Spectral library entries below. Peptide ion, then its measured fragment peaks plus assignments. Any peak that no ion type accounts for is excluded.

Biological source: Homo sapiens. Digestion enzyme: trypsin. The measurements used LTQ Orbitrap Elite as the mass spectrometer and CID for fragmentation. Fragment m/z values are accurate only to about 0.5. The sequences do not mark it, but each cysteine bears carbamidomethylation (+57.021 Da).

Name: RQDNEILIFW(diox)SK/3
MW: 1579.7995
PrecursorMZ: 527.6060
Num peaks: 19
216.2 6 y2-H2O+
234.1 6 y2+
322.2 15 b5++
378.9 45 b6++
435.1 96 b7++
452.2 14 y3+
491.6 45 b8++
565.6 51 b9++
591.3 15 y9++
599.3 54 y4+
600.3 16 y4+ isotope
643.3 76 b5+
644.3 8 b5+ isotope
712.5 51 y5+
756.4 100 b6+
757.4 9 b6+ isotope
825.5 50 y6+
869.5 59 b7+
870.5 31 b7+ isotope
ID confidence: very likely, 90%